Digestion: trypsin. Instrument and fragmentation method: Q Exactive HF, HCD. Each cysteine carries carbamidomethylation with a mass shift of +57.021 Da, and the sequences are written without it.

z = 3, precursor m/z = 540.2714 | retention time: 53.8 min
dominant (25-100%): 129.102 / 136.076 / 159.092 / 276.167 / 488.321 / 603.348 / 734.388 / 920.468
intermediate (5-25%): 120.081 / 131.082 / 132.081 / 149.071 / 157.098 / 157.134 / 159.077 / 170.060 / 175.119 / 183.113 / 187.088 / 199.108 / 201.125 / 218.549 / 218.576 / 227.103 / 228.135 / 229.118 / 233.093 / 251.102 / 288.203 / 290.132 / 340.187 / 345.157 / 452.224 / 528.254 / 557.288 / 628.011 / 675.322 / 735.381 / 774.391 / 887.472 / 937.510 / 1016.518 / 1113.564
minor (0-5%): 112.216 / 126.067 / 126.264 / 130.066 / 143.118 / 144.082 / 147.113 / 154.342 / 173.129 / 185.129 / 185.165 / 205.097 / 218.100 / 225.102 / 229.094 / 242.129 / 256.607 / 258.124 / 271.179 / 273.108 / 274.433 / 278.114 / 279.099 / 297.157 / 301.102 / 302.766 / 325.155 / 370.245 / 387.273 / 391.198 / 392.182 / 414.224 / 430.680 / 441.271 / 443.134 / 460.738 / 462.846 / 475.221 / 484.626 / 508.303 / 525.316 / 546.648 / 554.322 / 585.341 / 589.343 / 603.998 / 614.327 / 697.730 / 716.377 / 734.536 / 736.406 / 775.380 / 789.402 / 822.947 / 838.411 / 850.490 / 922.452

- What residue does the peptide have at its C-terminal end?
  R = arginine.

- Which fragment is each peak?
  y1 +R (175.119), y2 +T (276.167), y3 +D (391.198), y4 +H (528.254), y5 +F (675.322), y6 +V (774.391), y7 +I (887.472), y8 +E (1016.518), y9 +P (1113.564), y9++ (557.288), b2 +ID (229.118), b3 +Y (392.182), a2 (201.125), internal PEI (340.187), F immonium (120.081), Y immonium (136.076)

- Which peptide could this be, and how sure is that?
  IDYNPEIVFHDTR, probability 90%

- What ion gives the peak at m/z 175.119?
  It is y1 at m/z 175.119: the last residue (R), charge 1+.

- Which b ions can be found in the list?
  b2 and b3.

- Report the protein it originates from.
  FI20020p1 (Nt5c, A1Z7V9), residues 256 to 268; number of other genes with the same peptide: 1.

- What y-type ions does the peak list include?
  y1, y2, y3, y4, y5, y6, y7, y8 and y9.